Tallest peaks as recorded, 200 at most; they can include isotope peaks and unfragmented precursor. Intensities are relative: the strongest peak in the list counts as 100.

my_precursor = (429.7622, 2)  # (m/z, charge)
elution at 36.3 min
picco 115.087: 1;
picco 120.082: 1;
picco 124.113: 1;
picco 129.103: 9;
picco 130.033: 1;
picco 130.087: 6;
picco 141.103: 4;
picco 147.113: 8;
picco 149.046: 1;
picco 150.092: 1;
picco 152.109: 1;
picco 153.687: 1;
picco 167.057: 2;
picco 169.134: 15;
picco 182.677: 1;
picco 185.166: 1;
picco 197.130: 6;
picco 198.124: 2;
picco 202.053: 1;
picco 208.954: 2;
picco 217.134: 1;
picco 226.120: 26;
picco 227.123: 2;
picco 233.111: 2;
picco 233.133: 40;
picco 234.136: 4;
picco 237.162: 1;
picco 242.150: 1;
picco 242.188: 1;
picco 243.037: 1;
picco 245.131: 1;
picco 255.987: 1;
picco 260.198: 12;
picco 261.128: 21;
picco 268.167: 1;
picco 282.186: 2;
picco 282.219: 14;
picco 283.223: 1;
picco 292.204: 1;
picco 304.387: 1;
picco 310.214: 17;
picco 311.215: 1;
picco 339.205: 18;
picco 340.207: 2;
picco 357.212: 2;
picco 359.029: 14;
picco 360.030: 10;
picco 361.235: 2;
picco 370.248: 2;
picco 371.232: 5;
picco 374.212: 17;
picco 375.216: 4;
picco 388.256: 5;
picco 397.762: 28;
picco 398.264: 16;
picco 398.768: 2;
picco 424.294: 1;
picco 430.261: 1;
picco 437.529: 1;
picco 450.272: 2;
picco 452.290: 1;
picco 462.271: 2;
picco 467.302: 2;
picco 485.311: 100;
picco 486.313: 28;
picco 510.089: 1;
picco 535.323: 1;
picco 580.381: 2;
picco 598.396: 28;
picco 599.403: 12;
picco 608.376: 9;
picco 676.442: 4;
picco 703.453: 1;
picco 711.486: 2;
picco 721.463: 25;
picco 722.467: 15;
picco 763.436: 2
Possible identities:
1. M(ox)LIPQLK (secure)
Molecular formula: C39H71N9O10S; Share of listed intensity explained: 73%; Bond coverage: 6 of 6; Protein match: Mediator of RNA polymerase II transcription subunit 29 (MED29, Q9NX70); Order not shown by the fragments: none
Peak annotations: 485.311 -> y4; 233.133 -> a2; 486.313 -> y4 13C; 598.396 -> y5; 397.762 -> parent-64^2; 226.120 -> int PQ; 261.128 -> b2; 339.205 -> int IPQ; 374.212 -> b3; 310.214 -> b3-64; 398.264 -> parent-64^2 13C; 260.198 -> y2; 599.403 -> y5 13C; 129.103 -> y1-18; 147.113 -> y1; 130.087 -> y1-17; 197.130 -> b2-64; 371.232 -> y3-17; 388.256 -> y3; 375.216 -> b3 13C; 234.136 -> a2 13C; 340.207 -> int IPQ 13C; 198.124 -> int PQ-28; 227.123 -> int PQ 13C; 398.768 -> parent-64^2 13C2; 467.302 -> y4-18; 711.486 -> y6; 370.248 -> y3-18; 311.215 -> b3-64 13C; 535.323 -> b5-64; 452.290 -> int LIPQ; 242.188 -> y2-18; 242.150 -> int QL

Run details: Sample from Homo sapiens. Proteins were proteolysed with trypsin. Fragmentation = HCD.